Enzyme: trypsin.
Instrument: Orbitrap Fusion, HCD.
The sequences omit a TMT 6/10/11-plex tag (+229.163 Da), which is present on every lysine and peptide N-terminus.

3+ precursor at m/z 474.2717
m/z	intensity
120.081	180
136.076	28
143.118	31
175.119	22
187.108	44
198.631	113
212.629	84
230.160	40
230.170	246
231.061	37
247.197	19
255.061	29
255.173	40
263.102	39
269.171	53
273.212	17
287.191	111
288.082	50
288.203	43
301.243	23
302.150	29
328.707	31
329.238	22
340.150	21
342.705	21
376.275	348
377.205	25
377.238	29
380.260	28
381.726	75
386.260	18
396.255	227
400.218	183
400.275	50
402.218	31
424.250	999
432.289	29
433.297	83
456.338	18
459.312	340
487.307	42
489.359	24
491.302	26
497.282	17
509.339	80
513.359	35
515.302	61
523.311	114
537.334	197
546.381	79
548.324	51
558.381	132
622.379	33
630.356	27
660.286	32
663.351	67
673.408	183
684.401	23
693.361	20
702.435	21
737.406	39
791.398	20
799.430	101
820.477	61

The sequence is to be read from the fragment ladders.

Precursor record: m/z 474.2717 | charge 3+ | neutral mass 1419.793 Da.

y ions in order from the C-terminus, measured from water plus a proton (19.018):
y1 376.275: +357.257 = K(+229.16)
y2 523.311: +147.036 = M(+15.99)
y3 622.379: +99.068 = V
y4 737.406: +115.027 = D
Subtract the last y ion from the whole peptide (MH+): 683.39 = a gap (residues unknown)

Reading the b ions from the N-terminus, with a proton (1.007) as the start:
b1 287.191: +286.184 = G with the terminal +229.16
b2 424.250: +137.059 = H
b3 537.334: +113.084 = L/I
b4 684.401: +147.067 = F
b5 799.430: +115.029 = D
Last b ion to MH+ minus water: 603.36 = a gap (residues unknown)

Match: GHIFDVM[+15.9949]K, calculated mass 1419.795 Da. Telling L from I takes more than these masses.

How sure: 99%
What each peak is:
| m/z | ion |
|---|---|
| 120.08 | imm F |
| 212.63 | b2++ |
| 230.17 | cleaved tag |
| 263.10 | FD internal |
| 269.17 | b3++ |
| 287.19 | b1+ |
| 342.71 | b4++ |
| 376.28 | y1+ |
| 396.26 | a2+ |
| 400.22 | b5++ |
| 424.25 | b2+ |
| 459.31 | y2-CH4SO+ |
| 509.34 | a3+ |
| 523.31 | y2+ |
| 537.33 | b3+ |
| 558.38 | y3-CH4SO+ |
| 622.38 | y3+ |
| 673.41 | y4-CH4SO+ |
| 684.40 | b4+ |
| 737.41 | y4+ |
| 799.43 | b5+ |
| 820.48 | y5-CH4SO+ |